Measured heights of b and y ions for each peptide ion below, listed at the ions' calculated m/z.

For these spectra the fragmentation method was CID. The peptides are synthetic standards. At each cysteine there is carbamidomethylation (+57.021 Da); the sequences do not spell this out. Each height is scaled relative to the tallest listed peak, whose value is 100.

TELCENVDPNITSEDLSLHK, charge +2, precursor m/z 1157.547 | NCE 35
344.182   1 <b3>
397.256   1 <y3>
484.288   3 <y4>
504.212   3 <b4>
597.372   5 <y5>
633.255   2 <b5>
677.354   1 <y12(2+)>
712.399   6 <y6>
747.298   4 <b6>
784.402   2 <y14(2+)>
841.423   2 <y15(2+)>
841.441   2 <y7>
846.366   15 <b7>
928.473   7 <y8>
961.393   32 <b8>
985.960   3 <y17(2+)>
1029.521   19 <y9>
1058.446   1 <b9>
1142.605   4 <y10>
1172.489   1 <b10>
1256.648   2 <y11>
1285.573   5 <b11>
1353.701   100 <y12>
1386.621   1 <b12>
1468.728   27 <y13>
1473.653   1 <b13>
1567.796   5 <y14>
1602.695   1 <b14>
1681.839   4 <y15>
1717.722   2 <b15>
1810.882   2 <y16>
1830.806   1 <b16>
1917.838   1 <b17>
1970.912   1 <y17>

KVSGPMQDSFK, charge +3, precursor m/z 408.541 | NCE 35
147.113   5 <y1>
158.105   1 <b3(2+)>
191.110   1 <y3(2+)>
228.171   8 <b2>
235.142   18 <b5(2+)>
248.624   3 <y4(2+)>
294.181   3 <y2>
300.662   29 <b6(2+)>
312.653   35 <y5(2+)>
315.203   13 <b3>
364.692   65 <b7(2+)>
372.224   26 <b4>
378.173   3 <y6(2+)>
381.213   15 <y3>
422.205   10 <b8(2+)>
426.700   5 <y7(2+)>
455.210   11 <y8(2+)>
465.721   4 <b9(2+)>
469.277   50 <b5>
496.240   88 <y4>
498.726   18 <y9(2+)>
539.255   7 <b10(2+)>
600.317   32 <b6>
624.299   100 <y5>
728.376   1 <b7>
755.339   7 <y6>
843.403   1 <b8>
930.435   1 <b9>

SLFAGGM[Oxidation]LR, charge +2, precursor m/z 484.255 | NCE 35
175.119   2 <y1>
201.123   22 <b2>
275.144   1 <y5(2+)>
288.203   3 <y2>
348.192   29 <b3>
384.197   100 <y7(2+)>
419.229   30 <b4>
435.238   2 <y3>
440.739   2 <y8(2+)>
476.250   9 <b5>
492.260   12 <y4>
533.272   1 <b6>
549.281   61 <y5>
620.318   46 <y6>
680.307   2 <b7>
767.387   56 <y7>
793.391   2 <b8>

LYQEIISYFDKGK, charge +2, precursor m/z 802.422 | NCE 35
277.155   4 <b2>
332.229   15 <y3>
379.198   1 <y6(2+)>
405.213   11 <b3>
447.256   6 <y4>
479.256   1 <y8(2+)>
534.256   28 <b4>
594.325   19 <y5>
600.319   1 <y10(2+)>
647.340   27 <b5>
664.348   37 <y11(2+)>
745.880   32 <y12(2+)>
757.388   29 <y6>
760.424   15 <b6>
844.420   96 <y7>
847.456   6 <b7>
957.504   100 <y8>
1010.519   5 <b8>
1070.588   41 <y9>
1157.588   4 <b9>
1199.631   38 <y10>
1272.615   8 <b10>
1327.689   13 <y11>
1400.710   2 <b11>
1457.731   5 <b12>
1490.753   1 <y12>

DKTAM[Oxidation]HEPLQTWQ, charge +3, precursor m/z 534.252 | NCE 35
173.092   1 <b3(2+)>
244.129   1 <b2>
282.128   1 <b5(2+)>
333.156   4 <y2>
345.177   1 <b3>
350.658   1 <b6(2+)>
415.179   2 <b7(2+)>
416.214   1 <b4>
434.203   3 <y3>
519.754   1 <y8(2+)>
520.247   4 <b9(2+)>
562.262   1 <y4>
563.249   1 <b5>
584.277   9 <b10(2+)>
593.271   1 <y9(2+)>
628.790   1 <y10(2+)>
634.801   14 <b11(2+)>
675.346   1 <y5>
679.314   1 <y11(2+)>
700.308   1 <b6>
727.840   100 <b12(2+)>
743.361   1 <y12(2+)>
772.399   1 <y6>
829.351   1 <b7>
901.441   1 <y7>
926.404   1 <b8>
1039.488   1 <b9>
1167.546   1 <b10>
1185.536   1 <y9>
1268.594   1 <b11>

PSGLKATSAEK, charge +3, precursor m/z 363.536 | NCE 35
147.113   14 <y1>
174.100   1 <y3(2+)>
185.092   9 <b2>
242.114   10 <b3>
242.150   10 <b5(2+)>
268.140   6 <y5(2+)>
276.155   7 <y2>
277.668   17 <b6(2+)>
303.658   12 <y6(2+)>
328.192   12 <b7(2+)>
347.193   21 <y3>
355.198   35 <b4>
367.706   2 <y7(2+)>
407.227   10 <b9(2+)>
424.248   30 <y8(2+)>
434.225   17 <y4>
452.759   42 <y9(2+)>
471.748   21 <b10(2+)>
483.293   13 <b5>
496.275   100 <y10(2+)>
535.272   10 <y5>
554.330   3 <b6>
606.309   10 <y6>
655.377   1 <b7>
734.404   1 <y7>
742.409   1 <b8>
813.446   1 <b9>
942.489   1 <b10>

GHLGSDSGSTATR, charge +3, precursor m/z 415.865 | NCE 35
138.587   1 <y2(2+)>
174.106   1 <y3(2+)>
175.119   8 <y1>
183.100   1 <b4(2+)>
195.088   13 <b2>
224.629   16 <y4(2+)>
268.145   10 <y5(2+)>
276.167   32 <y2>
284.130   4 <b6(2+)>
296.656   2 <y6(2+)>
308.172   11 <b3>
327.646   23 <b7(2+)>
340.172   7 <y7(2+)>
347.204   100 <y3>
356.156   25 <b8(2+)>
365.193   3 <b4>
397.686   57 <y8(2+)>
399.672   75 <b9(2+)>
441.202   79 <y9(2+)>
448.251   51 <y4>
450.196   84 <b10(2+)>
452.225   12 <b5>
469.712   3 <y10(2+)>
485.715   49 <b11(2+)>
526.254   3 <y11(2+)>
535.283   18 <y5>
536.239   16 <b12(2+)>
567.252   27 <b6>
592.305   7 <y6>
654.284   16 <b7>
679.337   1 <y7>
711.306   10 <b8>
798.338   6 <b9>
899.385   1 <b10>

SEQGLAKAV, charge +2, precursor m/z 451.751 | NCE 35
189.123   25 <y2>
194.631   1 <y4(2+)>
217.082   33 <b2>
251.173   1 <y5(2+)>
279.684   1 <y6(2+)>
317.218   14 <y3>
343.713   27 <y7(2+)>
345.140   8 <b3>
357.693   4 <b7(2+)>
388.255   18 <y4>
393.211   100 <b8(2+)>
402.162   8 <b4>
408.235   3 <y8(2+)>
501.340   8 <y5>
515.246   11 <b5>
558.361   24 <y6>
586.283   15 <b6>
686.420   78 <y7>
714.378   19 <b7>
785.415   41 <b8>
815.462   1 <y8>

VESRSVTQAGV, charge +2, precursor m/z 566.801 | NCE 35
175.108   6 <y2>
229.118   10 <b2>
246.145   18 <y3>
280.145   1 <b5(2+)>
316.150   1 <b3>
374.203   12 <y4>
409.230   1 <y8(2+)>
444.233   15 <b8(2+)>
452.746   6 <y9(2+)>
472.251   11 <b4>
475.251   30 <y5>
479.751   87 <b9(2+)>
508.262   100 <b10(2+)>
517.267   7 <y10(2+)>
559.283   3 <b5>
574.320   1 <y6>
658.352   44 <b6>
661.352   5 <y7>
759.400   28 <b7>
817.453   2 <y8>
887.458   60 <b8>
904.485   27 <y9>
958.495   30 <b9>
1015.517   8 <b10>
1033.527   3 <y10>

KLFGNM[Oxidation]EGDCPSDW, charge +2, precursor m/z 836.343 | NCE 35
242.186   1 <b2>
320.124   7 <y2>
389.255   6 <b3>
407.156   2 <y3>
446.276   2 <b4>
447.213   1 <b8(2+)>
504.209   52 <y4>
560.319   4 <b5>
584.742   5 <b10(2+)>
633.268   4 <b11(2+)>
664.240   28 <y5>
676.784   8 <b12(2+)>
707.354   10 <b6>
734.298   90 <b13(2+)>
779.266   6 <y6>
836.288   1 <y7>
836.397   1 <b7>
893.419   5 <b8>
965.331   6 <y8>
1008.445   38 <b9>
1112.366   6 <y9>
1168.476   100 <b10>
1226.409   7 <y10>
1265.529   2 <b11>
1283.430   11 <y11>
1352.561   11 <b12>
1430.499   11 <y12>
1467.588   8 <b13>
1543.583   1 <y13>

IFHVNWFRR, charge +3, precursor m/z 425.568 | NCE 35
166.114   1 <y2(2+)>
175.119   2 <y1>
239.648   1 <y3(2+)>
249.147   1 <b4(2+)>
261.160   9 <b2>
306.169   1 <b5(2+)>
331.220   1 <y2>
389.709   6 <y5(2+)>
398.219   9 <b3>
399.208   3 <b6(2+)>
439.243   25 <y6(2+)>
478.288   1 <y3>
497.287   1 <b4>
507.773   100 <y7(2+)>
550.793   1 <b8(2+)>
581.307   55 <y8(2+)>
611.330   1 <b5>
664.368   1 <y4>
778.411   1 <y5>
797.409   1 <b6>

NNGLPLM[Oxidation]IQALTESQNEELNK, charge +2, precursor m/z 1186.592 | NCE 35
374.240   3 <y3>
399.199   4 <b4>
496.251   1 <b5>
503.282   4 <y4>
596.278   1 <y10(2+)>
609.336   1 <b6>
632.325   3 <y5>
652.820   1 <y11(2+)>
688.339   1 <y12(2+)>
746.368   9 <y6>
752.368   1 <y13(2+)>
756.371   2 <b7>
808.910   1 <y14(2+)>
869.455   3 <b8>
874.427   5 <y7>
882.428   1 <y15(2+)>
961.458   35 <y8>
987.496   100 <y17(2+)>
997.514   4 <b9>
1044.038   9 <y18(2+)>
1068.551   6 <b10>
1072.549   14 <y19(2+)>
1090.501   17 <y9>
1129.570   7 <y20(2+)>
1191.549   6 <y10>
1282.682   3 <b12>
1304.633   22 <y11>
1375.670   24 <y12>
1411.725   7 <b13>
1498.757   1 <b14>
1503.729   21 <y13>
1616.813   12 <y14>
1626.816   3 <b15>
1740.859   2 <b16>
1763.848   6 <y15>
1869.901   3 <b17>
1876.932   1 <y16>
1973.985   31 <y17>
1998.944   2 <b18>

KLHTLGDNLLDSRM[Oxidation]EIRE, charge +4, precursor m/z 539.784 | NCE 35
190.126   1 <b3(2+)>
198.464   1 <b5(3+)>
209.126   1 <y3(2+)>
217.471   1 <b6(3+)>
240.650   1 <b4(2+)>
242.186   2 <b2>
273.648   1 <y4(2+)>
297.192   9 <b5(2+)>
304.162   1 <y2>
331.522   1 <b9(3+)>
347.165   1 <y5(2+)>
351.166   1 <y8(3+)>
369.217   1 <b10(3+)>
379.245   7 <b3>
383.216   17 <b7(2+)>
388.861   6 <y9(3+)>
407.559   1 <b11(3+)>
417.246   12 <y3>
425.216   2 <y6(2+)>
426.555   4 <y10(3+)>
436.570   21 <b12(3+)>
464.570   2 <y11(3+)>
480.293   6 <b4>
488.604   23 <b13(3+)>
526.245   39 <y8(2+)>
546.288   1 <y4>
553.322   15 <b10(2+)>
559.614   4 <y14(3+)>
580.630   2 <b15(3+)>
582.788   100 <y9(2+)>
593.297   16 <y15(3+)>
593.377   16 <b5>
610.835   49 <b11(2+)>
618.324   1 <b16(3+)>
638.983   26 <y16(3+)>
639.330   26 <y10(2+)>
650.398   3 <b6>
654.351   1 <b12(2+)>
670.358   2 <b17(3+)>
676.677   19 <y17(3+)>
693.324   2 <y5>
696.351   26 <y11(2+)>
732.402   1 <b13(2+)>
753.865   4 <y12(2+)>
765.425   6 <b7>
782.375   54 <y13(2+)>
838.917   2 <y14(2+)>
849.425   1 <y6>
870.441   1 <b15(2+)>
879.468   7 <b8>
889.441   2 <y15(2+)>
926.983   1 <b16(2+)>
936.457   1 <y7>
992.552   3 <b9>
1014.513   1 <y17(2+)>
1051.484   1 <y8>
1105.636   1 <b10>
1307.695   1 <b12>

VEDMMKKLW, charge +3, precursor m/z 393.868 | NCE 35
205.097   17 <y1>
229.118   9 <b2>
287.689   1 <y4(2+)>
318.181   2 <y2>
344.145   6 <b3>
353.209   2 <y5(2+)>
418.730   16 <y6(2+)>
446.276   4 <y3>
475.186   2 <b4>
476.243   83 <y7(2+)>
540.764   100 <y8(2+)>
574.371   3 <y4>
606.226   1 <b5>
705.412   1 <y5>
836.452   1 <y6>
862.416   1 <b7>